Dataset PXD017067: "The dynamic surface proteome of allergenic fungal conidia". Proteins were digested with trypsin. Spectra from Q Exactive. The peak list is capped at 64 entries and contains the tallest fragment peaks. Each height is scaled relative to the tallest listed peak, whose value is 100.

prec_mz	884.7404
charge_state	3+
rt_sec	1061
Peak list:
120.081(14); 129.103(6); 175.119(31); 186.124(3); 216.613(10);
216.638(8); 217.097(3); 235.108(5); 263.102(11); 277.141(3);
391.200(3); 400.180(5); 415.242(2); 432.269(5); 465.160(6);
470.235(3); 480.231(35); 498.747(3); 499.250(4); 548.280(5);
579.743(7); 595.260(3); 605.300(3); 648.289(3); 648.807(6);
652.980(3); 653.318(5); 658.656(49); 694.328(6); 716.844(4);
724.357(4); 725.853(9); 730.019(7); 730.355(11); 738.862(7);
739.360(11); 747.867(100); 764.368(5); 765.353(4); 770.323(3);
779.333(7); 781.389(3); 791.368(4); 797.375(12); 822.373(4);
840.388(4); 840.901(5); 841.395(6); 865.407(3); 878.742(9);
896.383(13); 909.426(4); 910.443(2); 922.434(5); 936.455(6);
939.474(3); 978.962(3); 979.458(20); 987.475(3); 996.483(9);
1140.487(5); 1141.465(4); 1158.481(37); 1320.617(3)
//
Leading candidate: FDSDVDHRADPTSNVGGTGYETRR (0.99)
PTMs: none
Chemical formula: C109H166N36O42
Monoisotopic mass: 2651.1960 Da
Mass error: +1.3 ppm
Explained intensity: 68%
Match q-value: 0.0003
Source protein: Cell surface protein (CC77DRAFT_545064, A0A177E1D7)
Measured neutral mass: 2651.199 Da
Interpreted peaks:
120.081,F immonium
175.119,y1
216.638,y3++
235.108,a2
263.102,b2
391.200,y6++
400.180,int PTSN
415.242,y3-NH3
432.269,y3
465.160,b4
470.235,y8++
480.231,int DHRA
498.747,y9++
499.250,int PTSNV
548.280,y10++
579.743,b10++
605.300,y11++
738.862,y14-H2O++
739.360,y14-NH3++
747.867,y14++
764.368,y6-NH3
770.323,b14-H2O++
779.333,b14++
781.389,y6
797.375,y22+++
840.901,y16++
865.407,y7-NH3
878.742,prec-H2O+++
910.443,y17-NH3++
922.434,y8-NH3
939.474,y8
978.962,y18-NH3++
979.458,y9-NH3
987.475,y18++
996.483,y9
1141.465,b10-NH3
1158.481,b10